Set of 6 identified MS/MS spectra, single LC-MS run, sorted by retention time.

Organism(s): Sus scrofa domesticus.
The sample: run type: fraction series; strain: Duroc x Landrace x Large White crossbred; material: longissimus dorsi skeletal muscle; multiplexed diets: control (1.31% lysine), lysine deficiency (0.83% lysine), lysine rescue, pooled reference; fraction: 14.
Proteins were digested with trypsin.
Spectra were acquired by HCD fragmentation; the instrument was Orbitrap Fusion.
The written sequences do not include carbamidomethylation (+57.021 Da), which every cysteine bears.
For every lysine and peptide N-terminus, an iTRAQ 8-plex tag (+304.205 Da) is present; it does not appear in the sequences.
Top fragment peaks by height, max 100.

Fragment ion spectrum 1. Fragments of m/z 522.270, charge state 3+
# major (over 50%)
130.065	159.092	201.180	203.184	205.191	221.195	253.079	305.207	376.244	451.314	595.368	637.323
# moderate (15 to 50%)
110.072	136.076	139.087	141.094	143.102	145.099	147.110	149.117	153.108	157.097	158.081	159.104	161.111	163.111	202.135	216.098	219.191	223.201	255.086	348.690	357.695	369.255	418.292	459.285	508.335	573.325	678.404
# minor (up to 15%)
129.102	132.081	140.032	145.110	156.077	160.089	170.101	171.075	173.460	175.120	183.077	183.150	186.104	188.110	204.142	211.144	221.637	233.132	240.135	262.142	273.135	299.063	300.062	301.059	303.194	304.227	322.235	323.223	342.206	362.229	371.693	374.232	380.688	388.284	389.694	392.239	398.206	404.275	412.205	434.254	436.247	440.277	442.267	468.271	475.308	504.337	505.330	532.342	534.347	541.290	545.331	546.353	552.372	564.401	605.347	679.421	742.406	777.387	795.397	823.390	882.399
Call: AM[+15.9949]NWM[+15.9949]SGK - 99%
Modified residues: oxidation on M2 and oxidation on M5 | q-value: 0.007
Peak labels: imm W at 159.092; b1 at 376.244; y1 at 451.314; b2-CH4SO at 459.285; y2 at 508.335; b3-CH4SO at 573.325; y3 at 595.368; b3 at 637.323; y4-CH4SO at 678.404; y4 at 742.406; b4 at 823.390

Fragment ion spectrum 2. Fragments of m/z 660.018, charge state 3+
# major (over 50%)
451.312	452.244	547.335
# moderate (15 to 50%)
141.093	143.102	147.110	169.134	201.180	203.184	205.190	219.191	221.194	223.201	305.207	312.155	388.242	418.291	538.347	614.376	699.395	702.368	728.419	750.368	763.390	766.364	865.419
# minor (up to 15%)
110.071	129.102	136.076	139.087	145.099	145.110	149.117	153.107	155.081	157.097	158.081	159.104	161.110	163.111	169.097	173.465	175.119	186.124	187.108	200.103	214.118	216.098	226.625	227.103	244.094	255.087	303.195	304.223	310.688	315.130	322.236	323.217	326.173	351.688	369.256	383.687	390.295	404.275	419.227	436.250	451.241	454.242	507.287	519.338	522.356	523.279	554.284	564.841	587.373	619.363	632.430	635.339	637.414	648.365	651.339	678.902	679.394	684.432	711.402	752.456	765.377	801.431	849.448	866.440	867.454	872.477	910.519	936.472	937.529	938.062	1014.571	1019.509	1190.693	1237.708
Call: M[+15.9949]AQDVATNVNYK - 99%
Modified residues: oxidation on M1 | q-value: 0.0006
Peak labels: imm Y at 136.076; tag ion at 305.207; int. AQD at 315.130; y1 at 451.312; b1 at 452.244; b2 at 523.279; y2 at 614.376; b3 at 651.339; b4-CH4SO at 702.368; y3 at 728.419; b4 at 766.364; b5-CH4SO at 801.431; b6 at 936.472; b7-H2O at 1019.509

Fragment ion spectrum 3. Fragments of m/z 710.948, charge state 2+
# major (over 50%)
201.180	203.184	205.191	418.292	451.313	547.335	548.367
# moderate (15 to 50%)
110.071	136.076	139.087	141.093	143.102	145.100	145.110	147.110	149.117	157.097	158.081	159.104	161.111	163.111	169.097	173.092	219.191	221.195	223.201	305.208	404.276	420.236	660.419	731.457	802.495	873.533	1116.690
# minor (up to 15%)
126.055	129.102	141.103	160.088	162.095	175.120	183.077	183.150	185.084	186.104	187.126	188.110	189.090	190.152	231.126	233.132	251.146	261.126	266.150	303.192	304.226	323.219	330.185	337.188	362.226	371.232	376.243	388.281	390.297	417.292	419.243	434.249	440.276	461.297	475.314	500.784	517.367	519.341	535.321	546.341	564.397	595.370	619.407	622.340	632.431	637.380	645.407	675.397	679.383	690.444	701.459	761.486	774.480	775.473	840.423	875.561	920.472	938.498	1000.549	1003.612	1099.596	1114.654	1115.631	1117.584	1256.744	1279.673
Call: LELAAAPK - 99%
Modified residues: only the fixed ones | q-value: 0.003
Peak labels: a1 at 390.297; b1 at 418.292; y1 at 451.313; a2 at 519.341; b2 at 547.335; y2 at 548.367; y3 at 619.407; a3 at 632.431; b3 at 660.419; y4 at 690.444; b4 at 731.457; y5 at 761.486; b5 at 802.495; b6 at 873.533; y7 at 1003.612

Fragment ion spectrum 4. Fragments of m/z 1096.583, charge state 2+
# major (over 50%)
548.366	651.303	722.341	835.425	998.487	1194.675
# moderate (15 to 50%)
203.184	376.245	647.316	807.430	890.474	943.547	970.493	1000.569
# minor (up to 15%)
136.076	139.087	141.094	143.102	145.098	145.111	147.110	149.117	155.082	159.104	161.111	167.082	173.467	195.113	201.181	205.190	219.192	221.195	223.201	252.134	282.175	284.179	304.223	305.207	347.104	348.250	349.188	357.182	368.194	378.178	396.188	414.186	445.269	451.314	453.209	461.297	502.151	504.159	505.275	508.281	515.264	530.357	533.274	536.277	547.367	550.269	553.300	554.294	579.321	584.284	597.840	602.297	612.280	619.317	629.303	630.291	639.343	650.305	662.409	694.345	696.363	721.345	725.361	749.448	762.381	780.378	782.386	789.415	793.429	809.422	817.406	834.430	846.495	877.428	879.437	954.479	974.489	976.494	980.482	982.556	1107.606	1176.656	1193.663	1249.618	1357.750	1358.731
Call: ACDALYPPGPPSNPK - 99%
Modified residues: only the fixed ones | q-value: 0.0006
Peak labels: imm Y at 136.076; int. PG at 155.082; int. PP at 195.113; int. PPG at 252.134; a1 at 348.250; int. PPGP at 349.188; b1 at 376.245; int. PPSN at 396.188; y1 at 451.314; a2 at 508.281; y2-H2O at 530.357; b2 at 536.277; y2 at 548.366; y9++ at 597.840; b3 at 651.303; y3 at 662.409; a4 at 694.345; b4 at 722.341; y4 at 749.448; a5 at 807.430; b5-H2O at 817.406; b5 at 835.425; y5 at 846.495; y6 at 943.547; a6 at 970.493; b6-H2O at 980.482; y7-H2O at 982.556; b6 at 998.487; y7 at 1000.569; y9-H2O at 1176.656; y9 at 1194.675; b9 at 1249.618; y10 at 1357.750

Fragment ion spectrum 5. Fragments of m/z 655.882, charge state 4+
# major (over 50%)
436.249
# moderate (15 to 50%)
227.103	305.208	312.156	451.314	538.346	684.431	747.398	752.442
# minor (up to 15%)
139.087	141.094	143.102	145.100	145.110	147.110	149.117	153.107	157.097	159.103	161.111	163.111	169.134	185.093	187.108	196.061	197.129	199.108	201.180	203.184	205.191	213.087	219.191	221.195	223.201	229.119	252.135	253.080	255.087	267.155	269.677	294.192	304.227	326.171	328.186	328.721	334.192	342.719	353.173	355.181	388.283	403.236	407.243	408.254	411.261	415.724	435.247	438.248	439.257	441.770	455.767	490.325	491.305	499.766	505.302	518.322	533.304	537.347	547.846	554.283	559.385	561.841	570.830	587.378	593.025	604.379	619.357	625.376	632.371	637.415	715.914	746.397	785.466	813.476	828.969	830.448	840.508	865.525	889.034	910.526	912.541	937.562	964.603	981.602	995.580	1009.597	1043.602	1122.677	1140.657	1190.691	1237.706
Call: MPVDPPGKPEVIDVSK - 99%
Modified residues: only the fixed ones | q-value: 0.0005
Peak labels: int. PV-CO at 169.134; int. DP-CO at 185.093; int. VS at 187.108; int. PV at 197.129; int. PE-CO at 199.108; int. DP at 213.087; int. PE at 227.103; int. EV at 229.119; int. PPG at 252.135; y2++ at 269.677; int. PVD at 312.156; int. PEV at 326.171; int. VID at 328.186; a1 at 408.254; b1 at 436.249; y1 at 451.314; int. GK at 490.325; b2 at 533.304; y2 at 538.346; int. PEVID at 554.283; int. PGK at 587.378; y11+++ at 593.025; a3 at 604.379; y12+++ at 625.376; b3 at 632.371; y3 at 637.415; int. PPGK at 684.431; b8++ at 715.914; b4 at 747.398; y4 at 752.442; int. PGKPE at 813.476; b10++ at 828.969; y10++ at 840.508; y5 at 865.525; y11++ at 889.034; int. PPGKPE at 910.526; int. PGKPEV at 912.541; y12++ at 937.562; y6 at 964.603; y8 at 1190.691

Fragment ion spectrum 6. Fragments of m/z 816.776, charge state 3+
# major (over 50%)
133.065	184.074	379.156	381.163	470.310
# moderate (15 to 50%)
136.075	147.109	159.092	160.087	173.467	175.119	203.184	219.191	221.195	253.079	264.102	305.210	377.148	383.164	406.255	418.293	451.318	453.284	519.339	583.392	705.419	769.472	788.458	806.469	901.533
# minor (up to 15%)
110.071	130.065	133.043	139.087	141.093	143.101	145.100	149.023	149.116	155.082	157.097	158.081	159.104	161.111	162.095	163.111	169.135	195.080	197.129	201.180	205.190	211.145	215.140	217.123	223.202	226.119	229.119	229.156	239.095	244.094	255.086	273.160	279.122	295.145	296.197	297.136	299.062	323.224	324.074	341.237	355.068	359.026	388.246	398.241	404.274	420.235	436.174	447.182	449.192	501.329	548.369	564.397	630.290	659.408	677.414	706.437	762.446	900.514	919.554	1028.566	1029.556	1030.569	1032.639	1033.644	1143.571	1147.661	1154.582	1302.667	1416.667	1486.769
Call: TLWTILDGTDQMWLPVVR - 99%
Modified residues: only the fixed ones | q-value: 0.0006
Peak labels: imm W at 159.092; y1 at 175.119; int. PVV at 296.197; tag ion at 305.210; b1 at 406.255; y4-NH3 at 453.284; y4 at 470.310; b2-H2O at 501.329; b2 at 519.339; y5 at 583.392; b3 at 705.419; y6 at 769.472; b4-H2O at 788.458; b4 at 806.469; y7 at 900.514; b5-H2O at 901.533; b5 at 919.554; y8 at 1028.566; b6 at 1032.639; b6 isotope at 1033.644; b7 at 1147.661; y12 at 1416.667